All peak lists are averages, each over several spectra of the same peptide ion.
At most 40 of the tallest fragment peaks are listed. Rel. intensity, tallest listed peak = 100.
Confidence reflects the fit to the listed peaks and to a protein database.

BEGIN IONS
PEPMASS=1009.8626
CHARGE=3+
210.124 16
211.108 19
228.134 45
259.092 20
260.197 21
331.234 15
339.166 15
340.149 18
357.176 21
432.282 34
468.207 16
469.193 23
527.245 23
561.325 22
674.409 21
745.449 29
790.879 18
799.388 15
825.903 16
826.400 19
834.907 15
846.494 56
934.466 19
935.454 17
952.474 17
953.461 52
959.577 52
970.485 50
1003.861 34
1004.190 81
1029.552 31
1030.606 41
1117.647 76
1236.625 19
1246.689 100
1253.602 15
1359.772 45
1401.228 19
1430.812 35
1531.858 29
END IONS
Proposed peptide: QVEEAGDKLPADDKTAIESALTALETALK
Estimated probability: 0.99
Alternatives: nothing close
Modified residues: none; Chemical formula: C130H219N33O49; Matched intensity: 94%; Stretches of unproven order: Q1-V2, E4-L9, P10-D12, D13-K14, L28-K29
Ion assignments: b2-H2O at 210.124; b2-NH3 at 211.108; b2 at 228.134; EE internal at 259.092; y2 at 260.197; y3 at 331.234; b3-H2O at 339.166; b3-NH3 at 340.149; b3 at 357.176; y4 at 432.282; b4-H2O at 468.207; b4-NH3 at 469.193; PADDK internal at 527.245; y5 at 561.325; y6 at 674.409; y7 at 745.449; b15-NH3²⁺ at 790.879; b15²⁺ at 799.388; b16-H2O²⁺ at 825.903; b16-NH3²⁺ at 826.400; b16²⁺ at 834.907; y8 at 846.494; b9-H2O at 952.474; b9-NH3 at 953.461; y9 at 959.577; b9 at 970.485; precursor-H2O³⁺ at 1003.861; precursor-NH3³⁺ at 1004.190; y20²⁺ at 1029.552; y10 at 1030.606; y11 at 1117.647; y12 at 1246.689; b12 at 1253.602; y13 at 1359.772; y14 at 1430.812; y15 at 1531.858

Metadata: The material is from Escherichia coli. Fragmentation was done with HCD.